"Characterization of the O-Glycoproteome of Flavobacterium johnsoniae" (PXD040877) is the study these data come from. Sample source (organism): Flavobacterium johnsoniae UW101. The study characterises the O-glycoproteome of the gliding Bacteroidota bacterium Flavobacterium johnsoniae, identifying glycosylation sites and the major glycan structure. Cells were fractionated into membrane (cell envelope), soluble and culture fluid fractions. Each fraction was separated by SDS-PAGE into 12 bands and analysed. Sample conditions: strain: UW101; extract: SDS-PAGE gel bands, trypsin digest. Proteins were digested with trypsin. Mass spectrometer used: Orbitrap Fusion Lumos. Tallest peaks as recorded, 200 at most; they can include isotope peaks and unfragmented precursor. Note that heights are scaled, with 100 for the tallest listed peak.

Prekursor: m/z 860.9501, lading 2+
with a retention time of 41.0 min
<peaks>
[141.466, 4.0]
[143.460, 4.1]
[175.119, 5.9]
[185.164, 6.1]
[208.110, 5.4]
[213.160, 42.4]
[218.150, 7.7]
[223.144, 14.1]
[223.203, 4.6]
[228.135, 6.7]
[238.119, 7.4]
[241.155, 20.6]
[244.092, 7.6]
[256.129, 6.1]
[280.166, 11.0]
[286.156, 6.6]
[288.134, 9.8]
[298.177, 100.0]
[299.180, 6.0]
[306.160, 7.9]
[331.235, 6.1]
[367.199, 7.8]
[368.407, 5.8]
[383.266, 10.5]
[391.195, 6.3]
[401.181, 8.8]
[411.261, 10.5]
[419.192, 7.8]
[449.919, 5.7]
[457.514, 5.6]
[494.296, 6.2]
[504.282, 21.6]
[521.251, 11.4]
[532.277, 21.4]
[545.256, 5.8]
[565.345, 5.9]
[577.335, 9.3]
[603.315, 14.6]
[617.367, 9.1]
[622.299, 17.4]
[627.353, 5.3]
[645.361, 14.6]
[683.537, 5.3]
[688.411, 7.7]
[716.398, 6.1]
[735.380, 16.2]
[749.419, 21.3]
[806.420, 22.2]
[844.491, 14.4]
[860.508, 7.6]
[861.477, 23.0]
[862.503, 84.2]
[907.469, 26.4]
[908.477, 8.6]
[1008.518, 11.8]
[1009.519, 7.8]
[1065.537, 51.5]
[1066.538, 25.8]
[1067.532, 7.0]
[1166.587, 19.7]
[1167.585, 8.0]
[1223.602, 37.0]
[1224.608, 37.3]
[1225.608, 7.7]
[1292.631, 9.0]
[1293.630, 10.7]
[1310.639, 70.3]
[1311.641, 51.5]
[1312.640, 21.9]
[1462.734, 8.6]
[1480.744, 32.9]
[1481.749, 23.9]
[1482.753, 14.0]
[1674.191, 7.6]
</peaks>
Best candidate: [+42.0106]-VVGLSGTGTTALTTNMR
Estimated confidence: 80%
Observed mass: 1719.886 Da
Peak annotations: 175.119 -> y1; 213.160 -> a2; 223.144 -> b2-18; 241.155 -> b2; 280.166 -> b3-18; 298.177 -> b3; 299.180 -> b3 M+1; 306.160 -> y2; 383.266 -> a4; 411.261 -> b4; 521.251 -> y4; 622.299 -> y5; 735.380 -> y6; 806.420 -> y7; 907.469 -> y8; 908.477 -> y8 M+1; 1008.518 -> y9; 1009.519 -> y9 M+1; 1065.537 -> y10; 1066.538 -> y10 M+1; 1067.532 -> y10 M+2; 1166.587 -> y11; 1167.585 -> y11 M+1; 1223.602 -> y12; 1224.608 -> y12 M+1; 1225.608 -> y12 M+2; 1292.631 -> y13-18; 1293.630 -> y13-18 M+1; 1310.639 -> y13; 1311.641 -> y13 M+1; 1312.640 -> y13 M+2; 1462.734 -> y15-18; 1480.744 -> y15; 1481.749 -> y15 M+1; 1482.753 -> y15 M+2